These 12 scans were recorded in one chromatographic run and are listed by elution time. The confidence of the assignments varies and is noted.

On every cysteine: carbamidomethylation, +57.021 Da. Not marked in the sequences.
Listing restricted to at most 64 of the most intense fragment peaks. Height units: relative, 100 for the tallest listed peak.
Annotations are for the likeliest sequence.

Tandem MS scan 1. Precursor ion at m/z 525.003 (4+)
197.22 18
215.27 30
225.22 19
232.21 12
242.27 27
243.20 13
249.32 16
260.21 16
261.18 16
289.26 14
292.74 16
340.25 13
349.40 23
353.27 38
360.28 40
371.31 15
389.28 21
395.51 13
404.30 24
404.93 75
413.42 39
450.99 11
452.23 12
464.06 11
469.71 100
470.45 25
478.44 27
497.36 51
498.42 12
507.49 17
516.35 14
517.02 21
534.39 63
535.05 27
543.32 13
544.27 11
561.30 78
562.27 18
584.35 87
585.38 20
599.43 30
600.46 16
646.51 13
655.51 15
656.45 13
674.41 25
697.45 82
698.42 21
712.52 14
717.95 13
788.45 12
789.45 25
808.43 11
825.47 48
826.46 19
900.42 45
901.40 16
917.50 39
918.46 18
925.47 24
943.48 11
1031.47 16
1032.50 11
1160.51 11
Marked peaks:
- a(2), 232.21
- b(2)-H2O, 242.27
- y(4)++, 249.32
- b(2), 260.21
- y(2), 289.26
- y(5)++, 292.74
- y(6)++, 349.40
- y(3), 360.28
- b(3)-H2O, 371.31
- b(3), 389.28
- y(7)++, 413.42
- y(4), 497.36
- y(4) M+1, 498.42
- b(5)-H2O, 543.32
- b(5), 561.30
- b(5) M+1, 562.27
- y(5), 584.35
- y(5) M+1, 585.38
- y(11)++, 655.51
- b(6), 674.41
- y(6), 697.45
- y(6) M+1, 698.42
- y(12)++, 712.52
- b(7), 788.45
- y(7)-NH3, 808.43
- y(7), 825.47
- b(8)-NH3, 900.42
- b(8)-NH3 M+1, 901.40
- b(8), 917.50
- b(8) M+1, 918.46
Best match: KMEGDLNEME[Dehydrated]IQLSHANR (50%) / KMEGDLNE[Dehydrated]MEIQLSHANR (35%)
The doubt is over which residue is modified.
Precursor neutral mass: 2095.983 Da

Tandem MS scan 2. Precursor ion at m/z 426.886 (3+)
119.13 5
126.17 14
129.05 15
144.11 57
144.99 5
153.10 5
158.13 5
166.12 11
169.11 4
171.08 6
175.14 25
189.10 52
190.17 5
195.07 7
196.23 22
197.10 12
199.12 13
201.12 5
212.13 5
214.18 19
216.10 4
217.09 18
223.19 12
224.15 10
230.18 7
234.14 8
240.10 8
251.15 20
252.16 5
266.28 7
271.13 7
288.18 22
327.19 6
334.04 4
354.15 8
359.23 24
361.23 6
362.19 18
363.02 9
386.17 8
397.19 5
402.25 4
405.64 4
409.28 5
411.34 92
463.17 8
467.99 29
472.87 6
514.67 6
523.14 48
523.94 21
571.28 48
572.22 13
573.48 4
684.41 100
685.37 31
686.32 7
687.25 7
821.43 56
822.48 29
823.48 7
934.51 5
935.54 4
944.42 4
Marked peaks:
- y(1)-NH3, 158.13
- y(1), 175.14
- a(2), 189.10
- b(2)-H2O, 199.12
- b(2), 217.09
- y(2), 288.18
- b(3)-H2O, 327.19
- y(3), 359.23
- y(7)++, 411.34
- y(8)++, 467.99
- y(5), 571.28
- y(5) M+1, 572.22
- y(6), 684.41
- y(6) M+1, 685.37
- y(7), 821.43
- y(7) M+1, 822.48
- y(8), 934.51
Best match: DTQIHLDD[Dehydrated]ALR (25%) / DTQLHLDD[Dehydrated]ALR (25%) / DTQLHLDD[Dehydrated]AIR (25%) / DTQIHLD[Dehydrated]DALR (10%)
Precursor neutral mass: 1277.636 Da

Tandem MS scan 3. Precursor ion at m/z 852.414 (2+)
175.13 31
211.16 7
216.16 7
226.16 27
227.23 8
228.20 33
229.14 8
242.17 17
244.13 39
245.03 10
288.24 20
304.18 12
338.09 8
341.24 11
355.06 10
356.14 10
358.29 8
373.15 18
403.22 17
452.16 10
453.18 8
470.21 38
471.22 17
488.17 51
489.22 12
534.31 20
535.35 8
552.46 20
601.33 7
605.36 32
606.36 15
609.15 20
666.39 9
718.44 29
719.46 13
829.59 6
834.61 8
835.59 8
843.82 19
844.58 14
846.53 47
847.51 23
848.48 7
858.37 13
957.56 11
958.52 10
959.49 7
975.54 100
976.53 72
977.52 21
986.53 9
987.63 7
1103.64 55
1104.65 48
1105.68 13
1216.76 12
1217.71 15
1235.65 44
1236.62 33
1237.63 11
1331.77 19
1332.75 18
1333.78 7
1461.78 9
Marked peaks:
- y(1), 175.13
- a(2), 216.16
- b(2)-H2O, 226.16
- b(2), 244.13
- y(2), 304.18
- b(3)-NH3, 356.14
- b(3), 373.15
- y(3), 403.22
- b(4)-H2O, 470.21
- b(4), 488.17
- b(4) M+1, 489.22
- y(4), 534.31
- y(4) M+1, 535.35
- y(9)++, 552.46
- b(5), 601.33
- y(5), 605.36
- y(5) M+1, 606.36
- y(10)++, 609.15
- y(11)++, 666.39
- y(6), 718.44
- y(6) M+1, 719.46
- y(7)-NH3, 829.59
- y(7), 846.53
- y(7) M+1, 847.51
- b(7), 858.37
- y(8)-H2O, 957.56
- y(8), 975.54
- y(8) M+1, 976.53
- b(8), 986.53
- y(9), 1103.64
- y(9) M+1, 1104.65
- y(10), 1216.76
- y(11), 1331.77
- y(11) M+1, 1332.75
Best match: [Formyl]-SQEDLKEQLAMVER (80%) / S[Formyl]QEDLKEQLAMVER (5%)
The doubt is over which residue is modified.
Precursor neutral mass: 1702.813 Da

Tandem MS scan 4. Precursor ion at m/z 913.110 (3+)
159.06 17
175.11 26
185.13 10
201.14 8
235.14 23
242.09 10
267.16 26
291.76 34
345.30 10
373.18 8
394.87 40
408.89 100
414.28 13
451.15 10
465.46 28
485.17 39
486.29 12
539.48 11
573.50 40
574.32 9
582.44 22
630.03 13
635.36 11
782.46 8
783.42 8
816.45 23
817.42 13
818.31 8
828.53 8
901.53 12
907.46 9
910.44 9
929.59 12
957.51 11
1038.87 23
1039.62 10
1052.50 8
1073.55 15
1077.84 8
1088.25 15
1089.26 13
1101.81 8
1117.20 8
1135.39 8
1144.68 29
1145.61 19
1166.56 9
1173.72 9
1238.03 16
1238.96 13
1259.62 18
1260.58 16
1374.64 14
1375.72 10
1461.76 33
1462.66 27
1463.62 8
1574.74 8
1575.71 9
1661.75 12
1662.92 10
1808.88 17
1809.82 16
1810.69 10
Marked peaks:
- y(1), 175.11
- b(2)-H2O, 267.16
- b(5)++, 291.76
- y(3)-H2O, 373.18
- b(7)++, 408.89
- b(3), 414.28
- b(8)++, 465.46
- b(4), 485.17
- b(10)++ or b(5), 582.44
- b(11)-H2O++, 630.03
- y(5), 635.36
- y(6), 782.46
- b(20)+++, 783.42
- b(7), 816.45
- b(7) M+1, 817.42
- a(8), 901.53
- precursor-H2O+++, 907.46
- y(7), 910.44
- b(8), 929.59
- b(18)++, 1052.50
- y(8), 1073.55
- y(9), 1144.68
- y(10), 1259.62
- y(10) M+1, 1260.58
- y(11), 1374.64
- y(11) M+1, 1375.72
- y(12), 1461.76
- y(12) M+1, 1462.66
- y(13), 1574.74
- y(14), 1661.75
- y(14) M+1, 1662.92
- y(15), 1808.88
- y(15) M+1, 1809.82
Best match: RQEAPPHIFSISDN[Deamidated]AYQFMLTDR (95%)
Chemical formula: C121H181N33O38S; Cleavages seen: 17 of 22; Precursor neutral mass: 2736.308 Da

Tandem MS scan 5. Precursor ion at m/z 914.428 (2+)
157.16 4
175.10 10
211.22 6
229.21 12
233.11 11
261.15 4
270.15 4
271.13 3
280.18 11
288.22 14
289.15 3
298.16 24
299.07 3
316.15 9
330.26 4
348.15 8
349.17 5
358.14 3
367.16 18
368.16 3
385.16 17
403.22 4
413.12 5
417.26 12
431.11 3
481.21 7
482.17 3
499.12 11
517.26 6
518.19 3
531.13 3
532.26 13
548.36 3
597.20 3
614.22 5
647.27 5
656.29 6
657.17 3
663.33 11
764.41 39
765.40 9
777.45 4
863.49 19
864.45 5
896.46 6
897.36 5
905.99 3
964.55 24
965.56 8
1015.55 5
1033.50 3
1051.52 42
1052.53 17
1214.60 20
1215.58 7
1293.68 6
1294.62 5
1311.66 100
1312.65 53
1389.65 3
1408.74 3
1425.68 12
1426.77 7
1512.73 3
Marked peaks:
- y(1)-H2O, 157.16
- y(1), 175.10
- b(2)-H2O, 211.22
- b(2), 229.21
- y(2)-H2O, 270.15
- y(2) or a(3), 288.22
- b(3)-H2O, 298.16
- b(3), 316.15
- b(4)-H2O, 385.16
- b(4), 403.22
- y(3), 417.26
- b(5)-H2O, 499.12
- b(5), 517.26
- y(4), 532.26
- b(6)-NH3, 597.20
- b(6), 614.22
- y(11)++, 656.29
- y(5), 663.33
- y(6), 764.41
- y(6) M+1, 765.40
- b(7), 777.45
- y(7), 863.49
- y(8), 964.55
- y(9)-H2O, 1033.50
- y(9), 1051.52
- y(9) M+1, 1052.53
- y(10), 1214.60
- y(10) M+1, 1215.58
- y(11)-H2O, 1293.68
- y(11), 1311.66
- y(11) M+1, 1312.65
- y(12)-NH3, 1408.74
- y(12), 1425.68
- y(12) M+1, 1426.77
- y(13), 1512.73
Best match: [Formyl]-ISSSNPYSTVTMDELR (85%)
Chemical formula: C76H122N20O30S; Cleavages seen: 13 of 15; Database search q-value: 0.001; Organism: Homo sapiens; Precursor neutral mass: 1826.841 Da

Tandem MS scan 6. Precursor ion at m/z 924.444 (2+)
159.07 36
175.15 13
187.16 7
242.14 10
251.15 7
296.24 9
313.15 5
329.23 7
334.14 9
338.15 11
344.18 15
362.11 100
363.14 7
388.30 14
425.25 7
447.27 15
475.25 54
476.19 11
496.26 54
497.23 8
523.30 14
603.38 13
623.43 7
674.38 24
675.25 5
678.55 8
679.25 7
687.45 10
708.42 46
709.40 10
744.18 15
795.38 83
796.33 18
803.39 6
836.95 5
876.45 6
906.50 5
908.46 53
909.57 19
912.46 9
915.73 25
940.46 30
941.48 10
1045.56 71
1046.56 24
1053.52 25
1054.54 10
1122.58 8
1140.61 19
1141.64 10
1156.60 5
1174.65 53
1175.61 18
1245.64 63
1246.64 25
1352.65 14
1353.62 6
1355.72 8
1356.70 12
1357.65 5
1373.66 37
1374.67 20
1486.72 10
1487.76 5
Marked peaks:
- imm. W, 159.07
- y(1), 175.15
- a(2), 334.14
- y(2), 338.15
- b(2)-H2O, 344.18
- b(2), 362.11
- b(2) M+1, 363.14
- y(3), 425.25
- a(3), 447.27
- b(3), 475.25
- b(3) M+1, 476.19
- y(4), 496.26
- y(4) M+1, 497.23
- y(9)++, 523.30
- b(4), 603.38
- y(11)++, 623.43
- b(5), 674.38
- b(5) M+1, 675.25
- y(12)-H2O++, 678.55
- y(12)++, 687.45
- y(6), 708.42
- y(6) M+1, 709.40
- y(13)++, 744.18
- y(7), 795.38
- y(7) M+1, 796.33
- b(6), 803.39
- y(14)++, 836.95
- y(8), 908.46
- y(8) M+1, 909.57
- a(7), 912.46
- precursor-H2O++, 915.73
- b(7), 940.46
- b(7) M+1, 941.48
- y(9), 1045.56
- y(9) M+1, 1046.56
- b(8), 1053.52
- b(8) M+1, 1054.54
- b(9)-H2O, 1122.58
- b(9), 1140.61
- b(9) M+1, 1141.64
- y(10)-H2O, 1156.60
- y(10), 1174.65
- y(10) M+1, 1175.61
- y(11), 1245.64
- y(11) M+1, 1246.64
- b(11), 1352.65
- b(11) M+1, 1353.62
- y(12)-H2O, 1355.72
- y(12)-NH3, 1356.70
- y(12)-NH3 M+1, 1357.65
- y(12), 1373.66
- y(12) M+1, 1374.67
- y(13), 1486.72
- y(13) M+1, 1487.76
Best match: [Formyl]-FWLQAEHLSPDASYR (85%)
Chemical formula: C85H118N22O25; Cleavages seen: 13 of 14; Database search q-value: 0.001; Organism: Homo sapiens; Precursor neutral mass: 1846.873 Da

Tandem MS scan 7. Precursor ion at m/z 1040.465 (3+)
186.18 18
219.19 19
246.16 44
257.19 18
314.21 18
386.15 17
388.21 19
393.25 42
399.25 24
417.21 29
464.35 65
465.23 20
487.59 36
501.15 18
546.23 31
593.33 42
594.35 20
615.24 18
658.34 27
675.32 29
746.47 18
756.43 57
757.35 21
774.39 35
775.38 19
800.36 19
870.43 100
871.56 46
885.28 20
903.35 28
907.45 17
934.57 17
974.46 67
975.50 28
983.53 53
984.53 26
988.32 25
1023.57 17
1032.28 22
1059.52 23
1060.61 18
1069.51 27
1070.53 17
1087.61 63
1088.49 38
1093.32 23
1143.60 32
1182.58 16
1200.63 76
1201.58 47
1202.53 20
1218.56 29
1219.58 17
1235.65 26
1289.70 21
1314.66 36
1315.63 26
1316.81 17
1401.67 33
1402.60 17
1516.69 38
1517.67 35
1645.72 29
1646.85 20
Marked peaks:
- y(2), 246.16
- y(3), 393.25
- b(3)-H2O, 399.25
- b(3), 417.21
- y(4), 464.35
- y(4) M+1, 465.23
- b(8)++, 487.59
- b(4), 546.23
- y(5), 593.33
- y(5) M+1, 594.35
- b(5), 675.32
- y(6), 756.43
- b(6), 774.39
- b(6) M+1, 775.38
- y(7), 870.43
- y(7) M+1, 871.56
- b(7), 903.35
- b(8), 974.46
- b(8) M+1, 975.50
- y(8), 983.53
- y(8) M+1, 984.53
- a(9), 1059.52
- b(9), 1087.61
- b(9) M+1, 1088.49
- y(9), 1143.60
- b(21)++ or y(10)-H2O, 1182.58
- y(10), 1200.63
- y(10) M+1, 1201.58
- b(10), 1218.56
- b(10) M+1, 1219.58
- b(11), 1289.70
- y(11), 1314.66
- y(11) M+1, 1315.63
- y(12), 1401.67
- y(12) M+1, 1402.60
- y(13), 1516.69
- y(13) M+1, 1517.67
- y(14), 1645.72
- y(14) M+1, 1646.85
Best match: MK[Formyl]EEEVEALMAGQEDSNGCINYEAFVK (65%) / [Formyl]-MKEEEVEALMAGQEDSNGCINYEAFVK (15%)
The doubt is over which residue is modified.
Precursor neutral mass: 3118.373 Da

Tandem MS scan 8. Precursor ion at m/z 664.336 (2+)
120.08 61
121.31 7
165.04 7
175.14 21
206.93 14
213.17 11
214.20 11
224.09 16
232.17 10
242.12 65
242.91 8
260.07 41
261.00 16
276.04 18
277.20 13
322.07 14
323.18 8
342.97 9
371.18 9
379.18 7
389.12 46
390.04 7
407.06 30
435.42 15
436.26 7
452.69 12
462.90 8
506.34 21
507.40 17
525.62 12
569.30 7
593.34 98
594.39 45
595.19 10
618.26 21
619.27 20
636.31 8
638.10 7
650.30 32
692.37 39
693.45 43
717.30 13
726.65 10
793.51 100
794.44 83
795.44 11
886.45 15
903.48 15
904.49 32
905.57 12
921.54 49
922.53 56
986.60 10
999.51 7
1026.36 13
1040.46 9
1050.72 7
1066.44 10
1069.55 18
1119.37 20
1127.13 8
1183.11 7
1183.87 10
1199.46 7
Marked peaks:
- imm. F, 120.08
- y(1), 175.14
- a(3), 232.17
- b(3)-H2O, 242.12
- b(3), 260.07
- y(2), 322.07
- a(4), 379.18
- b(4)-H2O, 389.12
- b(4)-H2O M+1, 390.04
- b(4), 407.06
- y(3), 435.42
- y(4), 506.34
- y(10)-H2O++, 569.30
- y(5), 593.34
- y(5) M+1, 594.39
- b(6)-H2O, 618.26
- b(6), 636.31
- y(6), 692.37
- b(7)-H2O, 717.30
- y(7), 793.51
- y(8)-H2O, 903.48
- y(8)-NH3, 904.49
- y(8)-NH3 M+1, 905.57
- y(8), 921.54
- y(9)-H2O, 1050.72
Best match: [Formyl]-GSSFQTVSALFR (85%)
Chemical formula: C59H90N16O19; Cleavages seen: 9 of 11; Precursor neutral mass: 1326.657 Da

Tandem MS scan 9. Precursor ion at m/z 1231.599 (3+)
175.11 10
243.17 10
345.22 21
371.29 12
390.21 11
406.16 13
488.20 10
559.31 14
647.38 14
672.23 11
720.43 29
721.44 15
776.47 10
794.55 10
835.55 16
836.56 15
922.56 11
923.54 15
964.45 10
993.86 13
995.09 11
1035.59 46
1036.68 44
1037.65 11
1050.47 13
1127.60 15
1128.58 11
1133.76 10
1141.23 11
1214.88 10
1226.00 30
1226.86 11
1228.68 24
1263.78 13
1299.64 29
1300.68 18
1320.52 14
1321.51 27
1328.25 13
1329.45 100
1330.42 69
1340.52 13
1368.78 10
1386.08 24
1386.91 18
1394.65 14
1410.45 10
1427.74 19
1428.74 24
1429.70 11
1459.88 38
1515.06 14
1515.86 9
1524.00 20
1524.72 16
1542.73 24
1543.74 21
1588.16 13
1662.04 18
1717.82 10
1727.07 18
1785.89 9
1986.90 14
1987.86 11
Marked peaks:
- y(1), 175.11
- y(3), 345.22
- b(3), 371.29
- b(5), 647.38
- y(6), 720.43
- y(6) M+1, 721.44
- y(7), 835.55
- b(7), 922.56
- y(8), 964.45
- y(17)++, 993.86
- b(8), 1035.59
- y(18)++, 1050.47
- y(9), 1127.60
- y(9) M+1, 1128.58
- b(19)++, 1133.76
- y(20)-H2O++, 1141.23
- precursor-H2O+++, 1226.00
- y(10), 1228.68
- b(10), 1263.78
- y(11), 1299.64
- y(11) M+1, 1300.68
- y(23)++, 1329.45
- y(24)++, 1386.08
- b(11), 1394.65
- y(12), 1427.74
- y(25)++, 1459.88
- y(26)++, 1524.00
- y(13)-H2O, 1524.72
- y(13), 1542.73
- y(13) M+1, 1543.74
- y(27)++, 1588.16
- y(28)++, 1662.04
- y(15), 1785.89
- y(17), 1986.90
- y(17) M+1, 1987.86
Best match: KIEFEQFLPMMQAISNN[Deamidated]KDQATYEDFVEGLR (45%) / KIEFEQFLPMMQAISNNKDQ[Deamidated]ATYEDFVEGLR (30%) / KIEFEQFLPMMQAISN[Deamidated]NKDQATYEDFVEGLR (20%)
The doubt is over which residue is modified.
Organism: Homo sapiens; Precursor neutral mass: 3691.775 Da

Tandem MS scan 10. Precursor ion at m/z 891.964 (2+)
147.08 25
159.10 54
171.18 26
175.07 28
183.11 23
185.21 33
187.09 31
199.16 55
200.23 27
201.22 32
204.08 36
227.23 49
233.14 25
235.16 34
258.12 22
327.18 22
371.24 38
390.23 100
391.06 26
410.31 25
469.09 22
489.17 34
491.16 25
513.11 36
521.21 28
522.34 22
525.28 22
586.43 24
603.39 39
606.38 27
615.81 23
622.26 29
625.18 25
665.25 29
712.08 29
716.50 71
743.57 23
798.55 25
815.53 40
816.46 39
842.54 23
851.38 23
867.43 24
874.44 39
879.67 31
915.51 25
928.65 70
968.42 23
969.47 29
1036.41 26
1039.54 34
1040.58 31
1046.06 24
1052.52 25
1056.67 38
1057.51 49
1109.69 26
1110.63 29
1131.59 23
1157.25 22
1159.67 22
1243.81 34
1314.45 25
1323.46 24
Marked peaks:
- y(1), 147.08
- imm. W, 159.10
- b(2), 171.18
- y(2), 204.08
- b(3), 258.12
- a(4), 327.18
- y(3), 390.23
- y(3) M+1, 391.06
- y(4), 489.17
- y(5)-NH3, 586.43
- y(5), 603.39
- y(6), 716.50
- y(7), 815.53
- y(8), 928.65
- b(9), 968.42
- y(9), 1056.67
Best match: GLSD[Dehydrated]GEWQLVLNVWGK (70%) / GLSDGE[Dehydrated]WQLVLNVWGK (10%) / GLS[Dehydrated]DGEWQLVLNVWGK (5%)
The doubt is over which residue is modified.
Organism: Homo sapiens; Precursor neutral mass: 1781.913 Da

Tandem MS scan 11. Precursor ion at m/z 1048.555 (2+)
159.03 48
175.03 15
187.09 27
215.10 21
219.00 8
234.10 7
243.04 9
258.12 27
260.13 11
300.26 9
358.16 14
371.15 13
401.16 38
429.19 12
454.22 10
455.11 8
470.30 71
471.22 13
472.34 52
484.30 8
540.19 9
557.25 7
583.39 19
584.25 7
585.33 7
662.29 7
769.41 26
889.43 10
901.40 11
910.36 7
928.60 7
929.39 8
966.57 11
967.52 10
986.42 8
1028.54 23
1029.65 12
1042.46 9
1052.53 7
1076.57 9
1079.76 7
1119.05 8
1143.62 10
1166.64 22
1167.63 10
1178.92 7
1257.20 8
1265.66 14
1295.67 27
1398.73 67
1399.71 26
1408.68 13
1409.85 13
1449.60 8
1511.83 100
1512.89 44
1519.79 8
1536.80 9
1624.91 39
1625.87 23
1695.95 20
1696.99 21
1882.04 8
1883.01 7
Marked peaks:
- imm. W, 159.03
- y(1), 175.03
- a(2), 187.09
- b(2), 215.10
- b(3), 401.16
- b(4)-H2O, 454.22
- y(4), 470.30
- y(4) M+1, 471.22
- b(4), 472.34
- a(5), 557.25
- y(5), 583.39
- y(5) M+1, 584.25
- b(5), 585.33
- y(6), 769.41
- y(8), 1028.54
- y(8) M+1, 1029.65
- y(9), 1143.62
- y(11)-H2O, 1265.66
- y(12), 1398.73
- y(12) M+1, 1399.71
- y(13), 1511.83
- y(13) M+1, 1512.89
- y(14), 1624.91
- y(14) M+1, 1625.87
- y(15), 1695.95
- y(15) M+1, 1696.99
- y(16), 1882.04
- y(16) M+1, 1883.01
Best match: TLWAILDGT[Dehydrated]DQMWLPVVR (45%) / TLWAILD[Dehydrated]GTDQMWLPVVR (30%) / TLWAILDGTD[Dehydrated]QMWLPVVR (10%)
The doubt is over which residue is modified.
Organism: Homo sapiens; Precursor neutral mass: 2095.095 Da

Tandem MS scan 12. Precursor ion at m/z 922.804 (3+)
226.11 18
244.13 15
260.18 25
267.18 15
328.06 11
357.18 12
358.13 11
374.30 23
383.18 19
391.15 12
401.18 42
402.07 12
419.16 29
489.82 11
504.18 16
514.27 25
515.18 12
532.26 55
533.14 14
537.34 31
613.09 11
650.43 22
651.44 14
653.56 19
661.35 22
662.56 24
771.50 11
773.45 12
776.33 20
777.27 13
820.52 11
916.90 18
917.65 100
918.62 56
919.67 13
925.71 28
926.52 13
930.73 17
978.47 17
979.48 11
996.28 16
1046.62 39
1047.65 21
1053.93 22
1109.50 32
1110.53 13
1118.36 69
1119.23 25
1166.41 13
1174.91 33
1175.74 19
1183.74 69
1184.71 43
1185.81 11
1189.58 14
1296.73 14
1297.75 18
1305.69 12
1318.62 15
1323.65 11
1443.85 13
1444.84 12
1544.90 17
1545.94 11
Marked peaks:
- y(2), 260.18
- y(3), 374.30
- a(3), 391.15
- b(3)-H2O, 401.18
- b(3)-H2O M+1, 402.07
- b(3), 419.16
- b(8)++, 489.82
- b(4)-H2O, 514.27
- b(4), 532.26
- b(4) M+1, 533.14
- y(4), 537.34
- y(5), 650.43
- b(11)-H2O++, 653.56
- b(5), 661.35
- b(11)++, 662.56
- b(6), 776.33
- b(6) M+1, 777.27
- y(7), 820.52
- y(8), 917.65
- y(8) M+1, 918.62
- b(15)++, 925.71
- y(16)++, 930.73
- b(8), 978.47
- b(8) M+1, 979.48
- y(17)++, 996.28
- y(9), 1046.62
- y(9) M+1, 1047.65
- y(18)++, 1053.93
- b(9), 1109.50
- b(9) M+1, 1110.53
- y(19)++, 1118.36
- y(20)++, 1174.91
- y(10), 1183.74
- y(10) M+1, 1184.71
- y(11), 1296.73
- b(11), 1323.65
- y(12), 1443.85
- y(12) M+1, 1444.84
- y(13), 1544.90
- y(13) M+1, 1545.94
Best match: [Formyl]-FDKIEDMAMLTFLHEPAVLYNLK (90%)
Chemical formula: C128H196N28O36S2; Cleavages seen: 18 of 22; Organism: Homo sapiens; Precursor neutral mass: 2765.390 Da

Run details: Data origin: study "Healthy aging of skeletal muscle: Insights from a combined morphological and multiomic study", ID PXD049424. organism=Homo sapiens. Recorded for this sample: material: skeletal muscle biopsy; clinical group: healthy (no neuromuscular disorder); extract: whole tissue protein lysate, tryptic digest. enzyme=trypsin. Fragment spectra were generated by HCD and measured on Orbitrap Fusion Lumos. Fragment m/z values are accurate only to about 0.5.